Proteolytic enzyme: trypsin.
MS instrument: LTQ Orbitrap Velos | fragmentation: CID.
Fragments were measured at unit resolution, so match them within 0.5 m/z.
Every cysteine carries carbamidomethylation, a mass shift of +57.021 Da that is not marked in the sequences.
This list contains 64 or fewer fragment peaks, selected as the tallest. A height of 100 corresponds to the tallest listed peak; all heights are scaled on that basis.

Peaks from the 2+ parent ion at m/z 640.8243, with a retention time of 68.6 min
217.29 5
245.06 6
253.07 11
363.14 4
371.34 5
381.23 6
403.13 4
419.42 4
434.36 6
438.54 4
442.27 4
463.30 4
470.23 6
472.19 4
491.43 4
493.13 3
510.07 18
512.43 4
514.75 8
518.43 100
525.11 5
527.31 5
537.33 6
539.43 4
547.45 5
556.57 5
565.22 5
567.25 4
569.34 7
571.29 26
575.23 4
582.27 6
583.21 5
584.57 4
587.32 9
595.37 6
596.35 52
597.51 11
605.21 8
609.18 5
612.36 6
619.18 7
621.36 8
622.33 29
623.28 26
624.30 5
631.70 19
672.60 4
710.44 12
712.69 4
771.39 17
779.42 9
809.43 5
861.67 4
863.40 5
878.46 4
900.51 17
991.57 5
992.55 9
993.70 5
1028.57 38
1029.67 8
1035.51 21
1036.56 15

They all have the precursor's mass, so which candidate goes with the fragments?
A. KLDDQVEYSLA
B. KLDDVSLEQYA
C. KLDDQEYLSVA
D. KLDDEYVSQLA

KLDDVSLEQYA, candidate B. Series b and y, matched ions: 6 for A, 13 for B, 3 for C and 5 for D.

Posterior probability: 0.99
Ion assignments: 596.35 is b10++, 1028.57 is b9, 623.28 is y5, 571.29 is b5, 631.70 is p-H2O++, 510.07 is y4, 900.51 is b8, 771.39 is b7, 710.44 is y6, 253.07 is y2, 1029.67 is b9 iso1, 605.21 is y5-H2O, 381.23 is y3, 809.43 is y7, 624.30 is y5 iso1, 363.14 is y3-H2O, 472.19 is b4, 493.13 is y4-NH3